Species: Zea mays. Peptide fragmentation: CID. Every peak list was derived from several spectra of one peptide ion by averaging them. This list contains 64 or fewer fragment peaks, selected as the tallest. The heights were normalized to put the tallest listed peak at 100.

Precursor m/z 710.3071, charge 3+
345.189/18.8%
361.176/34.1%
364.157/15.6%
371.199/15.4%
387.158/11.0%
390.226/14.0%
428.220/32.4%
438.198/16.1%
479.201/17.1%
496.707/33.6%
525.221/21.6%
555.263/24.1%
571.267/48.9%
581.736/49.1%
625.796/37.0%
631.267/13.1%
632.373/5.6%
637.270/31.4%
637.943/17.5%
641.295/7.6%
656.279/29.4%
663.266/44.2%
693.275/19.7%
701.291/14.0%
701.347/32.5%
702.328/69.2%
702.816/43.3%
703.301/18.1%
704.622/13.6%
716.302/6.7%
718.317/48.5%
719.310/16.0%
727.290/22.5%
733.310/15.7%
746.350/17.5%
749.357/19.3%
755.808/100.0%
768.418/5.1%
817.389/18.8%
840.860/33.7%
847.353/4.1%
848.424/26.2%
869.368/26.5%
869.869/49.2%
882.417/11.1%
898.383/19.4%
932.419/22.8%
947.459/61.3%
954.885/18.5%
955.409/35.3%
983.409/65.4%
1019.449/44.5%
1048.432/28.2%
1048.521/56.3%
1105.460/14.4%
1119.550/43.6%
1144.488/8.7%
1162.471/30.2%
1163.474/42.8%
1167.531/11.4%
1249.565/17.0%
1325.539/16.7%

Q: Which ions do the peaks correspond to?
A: 361.176 y3 | 555.263 y5 | 718.317 y6 | 847.353 y7 | 1048.432 y10 | 1105.460 y11 | 1162.471 y12 | 581.736 y12^2 | 1325.539 y13 | 663.266 y13^2 | 727.290 y15^2 | 755.808 y16^2 | 840.860 y18^2 | 869.368 y19^2 | 954.885 y22^2 | 983.409 y23^2 | 733.310 b10 | 701.291 y6-NH3 | 704.622 parent-NH3^3 | 719.310 y6 M+1 | 869.869 y19^2 M+1 | 1163.474 y12 M+1

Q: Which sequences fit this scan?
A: YGGGGGGLGGAYGGGGSEYGHEGR
Confidence: 99%

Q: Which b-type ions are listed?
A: b10.

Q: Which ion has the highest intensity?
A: m/z 755.808 corresponds to y16^2, i.e. the last 16 residues (GGAYGGGGSEYGHEGR), charge 2+.

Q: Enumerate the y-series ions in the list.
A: y3, y5, y6, y7, y10, y11, y12, y13, y15, y16, y18, y19, y22 and y23.